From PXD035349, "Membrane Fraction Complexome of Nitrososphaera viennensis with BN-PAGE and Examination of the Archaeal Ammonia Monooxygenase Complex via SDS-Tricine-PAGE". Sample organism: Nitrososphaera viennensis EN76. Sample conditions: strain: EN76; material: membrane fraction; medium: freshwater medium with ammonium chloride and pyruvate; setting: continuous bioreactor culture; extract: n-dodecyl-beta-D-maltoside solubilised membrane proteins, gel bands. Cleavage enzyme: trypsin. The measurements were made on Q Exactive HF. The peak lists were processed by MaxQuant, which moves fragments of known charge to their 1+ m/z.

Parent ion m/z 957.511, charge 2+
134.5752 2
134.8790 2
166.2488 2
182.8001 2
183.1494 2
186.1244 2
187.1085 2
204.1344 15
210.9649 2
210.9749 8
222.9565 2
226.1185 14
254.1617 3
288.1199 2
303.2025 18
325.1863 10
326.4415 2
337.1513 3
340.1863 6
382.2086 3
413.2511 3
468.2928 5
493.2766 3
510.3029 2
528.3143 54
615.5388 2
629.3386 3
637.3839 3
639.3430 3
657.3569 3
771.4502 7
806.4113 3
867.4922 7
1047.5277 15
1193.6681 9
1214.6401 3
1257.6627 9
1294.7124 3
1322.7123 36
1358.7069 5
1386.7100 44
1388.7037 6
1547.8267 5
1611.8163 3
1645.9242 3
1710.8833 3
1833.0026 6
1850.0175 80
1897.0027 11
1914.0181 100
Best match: RPTLPAYM(+15.99)TPIEPQVGK
Probability correct: 90%
PTMs: oxidation on M8; Matched intensity: 69%; Cleavages seen: 7 of 16; From protein: Ammonia-monooxygenase subunit A (amoA, F4N9Y5); Location: 158-174; Organism: Nitrososphaera viennensis; Precursor neutral mass: 1913.007 Da
Annotated peaks:
186.1244  y2-18
187.1085  y2-17
204.1344  y2
254.1617  b2
303.2025  y3
325.1863  internal PQV
340.1863  internal PIE
382.2086  internal PQVG
413.2511  y4-18
468.2928  b4
528.3143  y5
629.3386  b11^2+
639.3430  y6-18
657.3569  y6
806.4113  b14^2+
867.4922  y8
1047.5277  b9
1193.6681  b11-64
1214.6401  y11-64
1257.6627  b11
1322.7123  b12-64
1358.7069  a12
1386.7100  b12
1547.8267  b14-64
1611.8163  b14
1710.8833  b15
1914.0181  prec